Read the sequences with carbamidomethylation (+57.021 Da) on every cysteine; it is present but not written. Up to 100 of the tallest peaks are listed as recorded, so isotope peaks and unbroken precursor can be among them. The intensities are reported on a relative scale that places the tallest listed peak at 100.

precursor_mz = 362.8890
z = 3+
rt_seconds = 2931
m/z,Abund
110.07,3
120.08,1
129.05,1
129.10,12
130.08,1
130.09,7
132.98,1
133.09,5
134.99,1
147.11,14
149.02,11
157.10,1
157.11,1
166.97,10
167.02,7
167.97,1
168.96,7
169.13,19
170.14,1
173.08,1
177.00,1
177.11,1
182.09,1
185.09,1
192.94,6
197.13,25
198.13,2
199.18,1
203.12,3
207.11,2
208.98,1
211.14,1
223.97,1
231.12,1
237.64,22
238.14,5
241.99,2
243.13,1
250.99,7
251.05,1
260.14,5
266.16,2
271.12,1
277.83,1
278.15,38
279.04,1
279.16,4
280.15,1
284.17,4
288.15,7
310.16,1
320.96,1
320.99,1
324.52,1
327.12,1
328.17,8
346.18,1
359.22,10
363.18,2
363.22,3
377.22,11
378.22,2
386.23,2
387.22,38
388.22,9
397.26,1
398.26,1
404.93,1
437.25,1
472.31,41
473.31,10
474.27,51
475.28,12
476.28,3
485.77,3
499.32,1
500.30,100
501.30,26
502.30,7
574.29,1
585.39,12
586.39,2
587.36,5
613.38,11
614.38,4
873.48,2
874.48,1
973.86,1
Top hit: RMVLLPVMK (high)
Formula: C49H91N13O10S2 | Intensity explained: 81% | Protein: Spermatid perinuclear RNA-binding protein (STRBP, Q96SI9) | Protein positions: 652-660 | Organism: Homo sapiens | Precursor neutral mass: 1085.645 Da
What each peak is:
y1-H2O	129.10
y1-NH3	130.09
y1	147.11
internal PV-CO	169.13
internal PV-CO 13C	170.14
internal PV	197.13
internal PV 13C	198.13
internal MV-CO	203.12
internal LP	211.14
internal MV	231.12
y4++	237.64
y4++ 13C	238.14
y2-H2O	260.14
b2-NH3	271.12
y2	278.15
y2 13C	279.16
b2	288.15
internal PVM	328.17
a3	359.22
y3	377.22
y3 13C	378.22
b3	387.22
b3 13C	388.22
a4	472.31
a4 13C	473.31
y4	474.27
y4 13C	475.28
y4 13C2	476.28
b4	500.30
b4 13C	501.30
a5	585.39
a5 13C	586.39
y5	587.36
b5	613.38
b5 13C	614.38

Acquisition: Biological source: Homo sapiens. The digest was prepared with trypsin. The method of fragmentation was HCD.